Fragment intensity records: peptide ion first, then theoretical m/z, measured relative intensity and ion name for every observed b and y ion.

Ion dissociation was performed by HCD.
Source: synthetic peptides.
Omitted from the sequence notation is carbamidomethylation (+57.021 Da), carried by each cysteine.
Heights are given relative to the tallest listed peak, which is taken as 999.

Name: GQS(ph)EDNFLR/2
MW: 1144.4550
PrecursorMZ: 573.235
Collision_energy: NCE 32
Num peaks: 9
175.119 999 y1
186.087 460 b2
288.203 330 y2
353.086 50 b3
435.271 370 y3
549.314 609 y4
664.341 819 y5
793.384 819 y6
960.382 300 y7

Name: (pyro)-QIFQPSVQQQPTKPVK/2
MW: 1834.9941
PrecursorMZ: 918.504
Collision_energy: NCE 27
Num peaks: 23
147.113 120 y1
246.181 20 y2
343.234 629 y3
372.192 230 b3
471.329 60 y4
500.250 270 b4
572.377 20 y5
597.303 50 b5
668.883 999 y12++
669.429 500 y6
684.335 30 b6
732.912 90 y13++
783.404 20 b7
797.488 40 y7
806.446 110 y14++
925.547 100 y8
1039.521 40 b9
1053.605 190 y9
1152.674 100 y10
1167.579 90 b10
1239.706 70 y11
1336.758 859 y12
1689.896 20 b15

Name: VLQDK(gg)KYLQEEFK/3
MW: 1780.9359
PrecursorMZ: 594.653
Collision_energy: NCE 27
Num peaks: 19
147.113 40 y1
213.160 200 b2
294.181 120 y2
341.218 30 b3
423.224 30 y3
456.245 20 b4
495.274 20 b7++
542.787 20 y8++
551.816 20 b8++
552.266 30 y4
663.856 230 y9++
680.325 120 y5
721.370 300 y10++
744.888 30 b11++
785.399 999 y11++
793.409 70 y6
841.941 559 y12++
956.472 100 y7
1084.567 30 y8

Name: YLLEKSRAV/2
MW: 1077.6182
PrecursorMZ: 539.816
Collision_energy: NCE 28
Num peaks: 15
277.155 529 b2
280.679 20 y5++
345.224 20 y3
390.239 90 b3
401.743 769 y7++
432.257 210 y4
445.758 90 b7++
458.285 340 y8++
481.277 60 b8++
519.281 60 b4
560.352 380 y5
689.394 579 y6
734.408 10 b6
802.478 999 y7
915.562 60 y8

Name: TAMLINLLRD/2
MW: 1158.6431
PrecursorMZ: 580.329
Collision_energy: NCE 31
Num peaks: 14
173.092 500 b2
290.146 150 y2
304.133 500 b3
403.230 150 y3
417.217 300 b4
494.286 50 y8++
516.314 140 y4
530.301 40 b5
630.357 749 y5
743.441 999 y6
757.428 20 b7
856.525 679 y7
987.566 529 y8
1058.603 30 y9

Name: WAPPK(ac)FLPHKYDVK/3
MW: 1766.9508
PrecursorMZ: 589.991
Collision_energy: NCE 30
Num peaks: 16
147.113 120 y1
246.181 440 y2
258.124 200 b2
361.208 30 y3
443.743 30 y7++
524.271 60 y4
652.366 40 y5
658.872 30 y10++
707.398 230 y11++
755.924 999 y12++
789.425 30 y6
791.443 60 y13++
886.478 80 y7
999.562 10 y8
1146.631 30 y9
1413.789 20 y11

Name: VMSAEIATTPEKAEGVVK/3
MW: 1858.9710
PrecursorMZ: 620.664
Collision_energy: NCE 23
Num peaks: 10
231.116 150 b2
318.148 30 b3
579.822 20 y11++
615.340 150 y12++
671.882 80 y13++
736.404 80 y14++
771.922 90 y15++
815.438 999 y16++
880.959 140 y17++
956.541 20 y9

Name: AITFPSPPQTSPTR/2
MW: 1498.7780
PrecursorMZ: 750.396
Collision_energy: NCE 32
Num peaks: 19
175.119 70 y1
185.128 170 b2
286.176 220 b3
373.219 30 y3
393.709 40 y7++
433.245 20 b4
442.235 589 y8++
460.251 20 y4
485.751 30 y9++
534.278 140 y10++
561.299 30 y5
607.812 60 y11++
689.358 20 y6
786.410 110 y7
883.463 240 y8
970.495 130 y9
1067.548 999 y10
1214.616 70 y11
1315.664 60 y12

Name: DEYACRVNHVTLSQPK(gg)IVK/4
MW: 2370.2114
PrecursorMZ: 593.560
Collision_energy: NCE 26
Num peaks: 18
147.113 150 y1
245.077 170 b2
246.181 90 y2
349.732 380 y5++
359.265 80 y3
573.243 120 b9++
601.403 70 y4
622.777 140 b10++
655.367 70 y16+++
673.301 160 b11++
698.456 999 y5
709.353 40 b17+++
709.721 230 y17+++
729.843 150 b12++
773.359 390 b13++
837.389 250 b14++
913.547 30 y7
1127.678 40 y9

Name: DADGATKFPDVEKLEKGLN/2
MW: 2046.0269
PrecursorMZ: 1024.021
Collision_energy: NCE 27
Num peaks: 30
133.061 40 y1
359.120 60 b4
430.157 180 b5
431.261 270 y4
531.205 240 b6
560.304 140 y5
659.299 120 b7
673.388 110 y6
694.875 20 y12++
744.372 40 b14++
758.922 80 y13++
801.483 100 y7
806.368 679 b8
808.894 170 b15++
809.446 190 y14++
844.965 50 y15++
872.941 529 b16++
873.475 749 y16++
901.452 230 b17++
930.525 90 y8
930.989 90 y17++
957.994 999 b18++
966.507 280 y18++
1018.448 130 b10
1029.594 130 y9
1117.516 60 b11
1241.674 480 y11
1246.559 60 b12
1374.654 40 b13
1388.742 170 y12